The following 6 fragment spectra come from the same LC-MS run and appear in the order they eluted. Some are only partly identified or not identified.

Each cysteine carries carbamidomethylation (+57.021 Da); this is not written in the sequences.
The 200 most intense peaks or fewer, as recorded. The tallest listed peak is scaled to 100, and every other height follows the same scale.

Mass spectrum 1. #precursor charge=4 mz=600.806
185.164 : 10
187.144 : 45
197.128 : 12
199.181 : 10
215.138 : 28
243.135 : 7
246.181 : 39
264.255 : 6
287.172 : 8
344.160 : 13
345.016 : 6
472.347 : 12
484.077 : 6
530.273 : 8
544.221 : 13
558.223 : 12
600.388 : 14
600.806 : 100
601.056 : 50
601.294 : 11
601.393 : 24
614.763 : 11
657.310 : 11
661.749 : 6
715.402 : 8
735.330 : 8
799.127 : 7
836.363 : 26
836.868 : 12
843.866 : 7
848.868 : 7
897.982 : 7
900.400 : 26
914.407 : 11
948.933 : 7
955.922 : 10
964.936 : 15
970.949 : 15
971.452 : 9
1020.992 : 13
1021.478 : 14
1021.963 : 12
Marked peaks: a2 at 187.144; b2-18 at 197.128; b2 at 215.138; EL internal at 243.135; y2 at 246.181; y4 at 472.347; prec(4+) at 600.806; prec(4+) iso1 at 601.056; b15(2+) at 900.400; b16-18(2+) at 955.922; b16(2+) at 964.936; b17(2+) at 1021.478
Suggested sequence: ITTNEQFNELIQSDKEIIVK plus a calcium ion in place of two protons (+37.947 Da), site not determined (toss-up, 40%)

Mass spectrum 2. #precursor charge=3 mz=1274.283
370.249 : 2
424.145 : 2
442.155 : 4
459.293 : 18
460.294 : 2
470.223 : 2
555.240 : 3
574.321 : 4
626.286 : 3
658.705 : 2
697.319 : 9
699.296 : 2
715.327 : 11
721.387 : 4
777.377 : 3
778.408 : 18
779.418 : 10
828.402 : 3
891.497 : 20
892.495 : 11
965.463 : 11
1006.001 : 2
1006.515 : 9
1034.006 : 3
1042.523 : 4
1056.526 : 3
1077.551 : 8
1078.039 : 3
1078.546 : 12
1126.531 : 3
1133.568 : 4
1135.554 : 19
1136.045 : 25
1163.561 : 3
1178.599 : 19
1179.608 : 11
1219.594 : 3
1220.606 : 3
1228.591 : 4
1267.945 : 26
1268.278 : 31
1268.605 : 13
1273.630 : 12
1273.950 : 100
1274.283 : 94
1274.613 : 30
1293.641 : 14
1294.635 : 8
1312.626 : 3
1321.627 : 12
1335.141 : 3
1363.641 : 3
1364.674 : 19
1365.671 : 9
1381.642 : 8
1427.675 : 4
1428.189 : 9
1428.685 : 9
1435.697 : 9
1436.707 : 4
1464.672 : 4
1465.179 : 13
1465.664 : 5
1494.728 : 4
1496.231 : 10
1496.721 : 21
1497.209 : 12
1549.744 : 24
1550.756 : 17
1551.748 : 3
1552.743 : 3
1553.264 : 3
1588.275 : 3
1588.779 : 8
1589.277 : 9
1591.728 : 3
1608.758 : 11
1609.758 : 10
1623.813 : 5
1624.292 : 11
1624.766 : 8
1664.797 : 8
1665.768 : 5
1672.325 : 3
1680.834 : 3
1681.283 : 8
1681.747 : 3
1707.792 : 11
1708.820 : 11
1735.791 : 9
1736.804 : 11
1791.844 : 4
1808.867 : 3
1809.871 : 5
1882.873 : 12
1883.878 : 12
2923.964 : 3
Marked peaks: b5-18 at 442.155; y4 at 459.293; y4 iso1 at 460.294; b6-18 at 555.240; y5 at 574.321; b7-18 at 626.286; b8-18 at 697.319; b8 at 715.327; y6 at 721.387; y7 at 778.408; y7 iso1 at 779.418; b9 at 828.402; y8 at 891.497; y8 iso1 at 892.495; b10 at 965.463; y19(2+) at 1006.001; y9 at 1006.515; b20-17(2+) at 1034.006; b20(2+) at 1042.523; y20(2+) at 1056.526; y10 at 1077.551; b21(2+) at 1078.039; b21(2+) iso1 at 1078.546; b22-18(2+) at 1126.531; b12-18 at 1133.568; b22(2+) at 1135.554; y22(2+) at 1163.561; y11 at 1178.599; y11 iso1 at 1179.608; b24-17(2+) at 1219.594; prec-17(3+) at 1267.945; prec-17(3+) iso1 at 1268.278; prec-17(3+) iso2 at 1268.605; y12 at 1293.641; y12 iso1 at 1294.635; b26-17(2+) at 1312.626; y13 at 1364.674; y13 iso1 at 1365.671; y27(2+) at 1427.675; y27(2+) iso1 at 1428.189; y27(2+) iso2 at 1428.685; y14 at 1435.697; y14 iso1 at 1436.707; b29(2+) at 1464.672; b29(2+) iso1 at 1465.179; y28(2+) at 1496.231; y28(2+) iso1 at 1496.721; y15 at 1549.744; y15 iso1 at 1550.756; y15 iso2 at 1551.748; y29(2+) at 1552.743; y30(2+) at 1588.275; y30(2+) iso1 at 1588.779; y30(2+) iso2 at 1589.277; b16-17 at 1591.728; b16 at 1608.758; b16 iso1 at 1609.758; y31(2+) at 1623.813; y16 at 1664.797; b17 at 1707.792; y17 at 1735.791; y17 iso1 at 1736.804; b18-17 at 1791.844; b18 at 1808.867; y35(2+) at 1809.871; y18 at 1882.873; y18 iso1 at 1883.878
Suggested sequence: EADGSIAALHSVNDLDVTKFADNAADTADIGFDAQLK with an M+2 precursor (likely, 75%); alternatively EADGSIAALHSVN[+0.9840]DLDVTKFADNAADTADIGFDAQLK with an M+1 precursor (long shot, 20%)
The 1 Da shift has two readings: isotope or deamidation.
Protein match: Flagellin (hag, P02968)

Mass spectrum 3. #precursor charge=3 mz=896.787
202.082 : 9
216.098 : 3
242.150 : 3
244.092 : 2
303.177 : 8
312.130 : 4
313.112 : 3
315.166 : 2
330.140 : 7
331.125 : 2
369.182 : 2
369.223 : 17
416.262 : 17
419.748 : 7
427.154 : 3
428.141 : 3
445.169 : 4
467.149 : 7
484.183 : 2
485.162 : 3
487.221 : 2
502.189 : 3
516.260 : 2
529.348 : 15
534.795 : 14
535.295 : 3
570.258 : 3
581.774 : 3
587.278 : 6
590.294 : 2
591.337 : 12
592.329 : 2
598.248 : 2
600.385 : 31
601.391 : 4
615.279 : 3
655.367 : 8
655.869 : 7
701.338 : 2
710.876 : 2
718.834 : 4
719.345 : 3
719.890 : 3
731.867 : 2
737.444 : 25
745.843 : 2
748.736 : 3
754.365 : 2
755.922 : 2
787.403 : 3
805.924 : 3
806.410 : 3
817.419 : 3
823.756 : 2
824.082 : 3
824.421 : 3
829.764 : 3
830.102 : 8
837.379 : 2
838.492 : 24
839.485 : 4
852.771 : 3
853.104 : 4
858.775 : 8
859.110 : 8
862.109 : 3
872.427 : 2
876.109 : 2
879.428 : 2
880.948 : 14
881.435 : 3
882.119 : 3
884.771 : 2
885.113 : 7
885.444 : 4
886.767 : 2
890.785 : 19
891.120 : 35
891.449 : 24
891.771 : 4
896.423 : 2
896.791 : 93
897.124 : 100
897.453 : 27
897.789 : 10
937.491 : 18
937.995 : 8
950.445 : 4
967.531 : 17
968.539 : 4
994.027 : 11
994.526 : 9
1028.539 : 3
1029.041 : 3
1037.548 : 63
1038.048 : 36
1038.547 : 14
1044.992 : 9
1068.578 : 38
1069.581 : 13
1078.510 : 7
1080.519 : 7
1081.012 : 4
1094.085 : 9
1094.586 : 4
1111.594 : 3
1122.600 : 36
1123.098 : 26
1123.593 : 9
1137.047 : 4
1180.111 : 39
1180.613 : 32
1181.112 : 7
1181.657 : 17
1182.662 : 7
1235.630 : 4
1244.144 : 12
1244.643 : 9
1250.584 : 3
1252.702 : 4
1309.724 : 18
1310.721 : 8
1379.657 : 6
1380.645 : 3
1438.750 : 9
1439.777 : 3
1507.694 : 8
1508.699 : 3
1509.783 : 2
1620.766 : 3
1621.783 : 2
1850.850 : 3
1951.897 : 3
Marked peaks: none
Suggested sequence: unknown

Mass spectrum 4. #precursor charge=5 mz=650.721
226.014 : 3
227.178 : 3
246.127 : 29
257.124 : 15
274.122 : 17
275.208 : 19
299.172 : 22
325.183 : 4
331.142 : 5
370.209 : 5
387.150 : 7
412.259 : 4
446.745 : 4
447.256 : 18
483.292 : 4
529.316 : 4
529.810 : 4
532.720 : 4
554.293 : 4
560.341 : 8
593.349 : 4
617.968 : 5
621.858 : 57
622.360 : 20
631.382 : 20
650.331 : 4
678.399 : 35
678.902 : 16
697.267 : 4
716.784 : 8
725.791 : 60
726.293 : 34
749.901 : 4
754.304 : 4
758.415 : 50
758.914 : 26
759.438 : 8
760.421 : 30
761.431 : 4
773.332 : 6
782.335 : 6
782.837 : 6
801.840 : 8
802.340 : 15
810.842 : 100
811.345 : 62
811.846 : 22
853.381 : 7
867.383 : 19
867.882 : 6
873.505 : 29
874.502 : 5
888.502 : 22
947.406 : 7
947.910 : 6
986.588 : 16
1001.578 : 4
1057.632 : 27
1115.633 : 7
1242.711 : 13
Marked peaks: IC-28 internal at 246.127; GQA internal at 257.124; IC internal at 274.122; y2 at 275.208; LGQ internal at 299.172; GIC internal at 331.142; LGQA internal at 370.209; b4 at 387.150; y4 at 447.256; y10(2+) at 529.316; y5 at 560.341; y11(2+) at 593.349; y12(2+) at 621.858; y12(2+) iso1 at 622.360; y6 at 631.382; y13(2+) at 678.399; y13(2+) iso1 at 678.902; b13-18(2+) at 716.784; b13(2+) at 725.791; b13(2+) iso1 at 726.293; y14-17(2+) at 749.901; y14(2+) at 758.415; y14(2+) iso1 at 758.914; y7 at 760.421; y7 iso1 at 761.431; b14-18(2+) at 773.332; b14(2+) at 782.335; b14(2+) iso1 at 782.837; b15-18(2+) at 801.840; b15-18(2+) iso1 at 802.340; b15(2+) at 810.842; b15(2+) iso1 at 811.345; b15(2+) iso2 at 811.846; b16(2+) at 867.383; b16(2+) iso1 at 867.882; y8 at 873.505; y8 iso1 at 874.502; b17(2+) at 947.406; b17(2+) iso1 at 947.910; y9 at 986.588; y10 at 1057.632; y12 at 1242.711
Suggested sequence: GDVDIDDHHTTEDIGICLGQALLEALGDKK with an M+1 precursor (near certain, 99%)
Modifications: only the fixed ones | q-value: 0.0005 | Protein match: Imidazoleglycerol-phosphate dehydratase (hisB, O34683)

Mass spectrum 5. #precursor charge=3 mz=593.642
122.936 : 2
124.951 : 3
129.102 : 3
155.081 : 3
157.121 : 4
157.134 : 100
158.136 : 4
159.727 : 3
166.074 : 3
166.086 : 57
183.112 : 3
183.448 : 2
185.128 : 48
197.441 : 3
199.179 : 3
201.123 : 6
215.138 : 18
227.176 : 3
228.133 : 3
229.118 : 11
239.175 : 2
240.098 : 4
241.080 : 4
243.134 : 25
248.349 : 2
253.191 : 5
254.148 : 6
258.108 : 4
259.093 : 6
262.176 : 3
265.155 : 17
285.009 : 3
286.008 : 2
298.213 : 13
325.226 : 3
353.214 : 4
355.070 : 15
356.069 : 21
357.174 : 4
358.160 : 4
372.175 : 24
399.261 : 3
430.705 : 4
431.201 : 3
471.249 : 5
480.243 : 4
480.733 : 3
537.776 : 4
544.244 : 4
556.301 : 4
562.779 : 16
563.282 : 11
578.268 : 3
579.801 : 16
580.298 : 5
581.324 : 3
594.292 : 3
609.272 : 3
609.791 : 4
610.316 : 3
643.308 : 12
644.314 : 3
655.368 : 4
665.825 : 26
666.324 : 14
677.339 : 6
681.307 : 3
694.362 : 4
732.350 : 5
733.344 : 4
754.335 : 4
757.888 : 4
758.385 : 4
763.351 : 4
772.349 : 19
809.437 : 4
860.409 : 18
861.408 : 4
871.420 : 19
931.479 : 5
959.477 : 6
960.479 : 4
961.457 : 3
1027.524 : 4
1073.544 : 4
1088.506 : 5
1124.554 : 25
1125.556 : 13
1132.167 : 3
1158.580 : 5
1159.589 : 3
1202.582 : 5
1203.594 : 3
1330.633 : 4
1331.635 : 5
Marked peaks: PG internal at 155.081; a2 at 157.134; a2 iso1 at 158.136; y1 at 166.086; b2 at 185.128; LL-28 internal at 199.179; EV-28 internal at 201.123; LE-28 internal at 215.138; LL internal at 227.176; QV internal at 228.133; EV internal at 229.118; EE-18 internal at 241.080; LE internal at 243.134; VPG internal at 254.148; EE internal at 259.093; y2 at 265.155; b3 at 298.213; EEV internal at 358.160; LEE internal at 372.175; LEEV internal at 471.249; y4 at 544.244; b5 at 556.301; y5 at 643.308; y5 iso1 at 644.314; b6 at 655.368; y6-18 at 754.335; y6 at 772.349; b8 at 809.437; y7 at 871.420; y10 at 1124.554; y10 iso1 at 1125.556
Suggested sequence: ALLEEVPGVVEVEQVF + a sodium ion in place of a proton (+21.982 Da) (site open) (very likely, 90%)
Protein match: Putative nitrogen fixation protein YutI (yutI, O32119)

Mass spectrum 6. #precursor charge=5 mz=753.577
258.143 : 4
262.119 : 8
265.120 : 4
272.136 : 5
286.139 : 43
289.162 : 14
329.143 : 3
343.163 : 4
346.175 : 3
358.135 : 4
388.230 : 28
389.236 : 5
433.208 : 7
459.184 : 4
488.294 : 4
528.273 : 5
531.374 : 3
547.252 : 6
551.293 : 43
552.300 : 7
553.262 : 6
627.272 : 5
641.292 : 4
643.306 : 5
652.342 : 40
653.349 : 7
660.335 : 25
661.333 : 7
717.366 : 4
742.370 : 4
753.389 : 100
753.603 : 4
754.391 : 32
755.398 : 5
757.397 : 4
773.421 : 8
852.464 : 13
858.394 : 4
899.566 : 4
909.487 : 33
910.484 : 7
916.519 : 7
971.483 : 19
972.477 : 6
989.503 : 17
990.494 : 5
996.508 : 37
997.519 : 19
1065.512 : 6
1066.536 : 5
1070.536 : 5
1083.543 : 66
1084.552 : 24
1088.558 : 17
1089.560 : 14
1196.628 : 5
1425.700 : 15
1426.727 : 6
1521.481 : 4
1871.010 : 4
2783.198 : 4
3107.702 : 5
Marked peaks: a3 at 258.143; FN internal at 262.119; TY internal at 265.120; y2-17 at 272.136; b3 at 286.139; y2 at 289.162; VDN internal at 329.143; DNL internal at 343.163; GDNA internal at 358.135; y3 at 388.230; y3 iso1 at 389.236; b4 at 433.208; b5 at 547.252; y4 at 551.293; y4 iso1 at 552.300; b6-17 at 643.306; y5 at 652.342; y5 iso1 at 653.349; b6 at 660.335; b6 iso1 at 661.333; b7 at 773.421; y7 at 852.464; y8 at 909.487; y8 iso1 at 910.484; b9-18 at 971.483; b9 at 989.503; y9 at 996.508; y9 iso1 at 997.519; y10 at 1083.543; y10 iso1 at 1084.552; b10 at 1088.558; b10 iso1 at 1089.560; y11 at 1196.628; y13 at 1425.700
Suggested sequence: DAVFNIISEVITGDNASVTYGAVDNLSSGVTTYVNR with an M+2 precursor (very likely, 90%)
Modifications: none | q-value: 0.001 | Protein match: Iron-sulfur cluster assembly protein SufD (sufD, O32165)

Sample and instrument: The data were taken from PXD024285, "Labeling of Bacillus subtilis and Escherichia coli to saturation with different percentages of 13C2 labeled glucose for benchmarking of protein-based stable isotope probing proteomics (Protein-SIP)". Organisms in this study: Escherichia coli and Bacillus subtilis subsp. subtilis 6051-HGW. Benchmark for protein-based stable isotope probing: Escherichia coli and Bacillus subtilis pure cultures were grown to saturation labeling with glucose in which 0 to 10% was replaced by single-carbon labeled 13C2 glucose (eight levels, triplicate cultures). Proteomes were measured to test algorithms estimating 13C content of peptides. Sample conditions: strain: ATCC 6051; material: cells; medium: Bacillus minimal medium with glucose; treatment: glucose-2-13C labeling; dose: 0% 13C2 glucose (natural abundance). Protease used: trypsin. Spectra were acquired by HCD fragmentation; the instrument was Q Exactive Plus.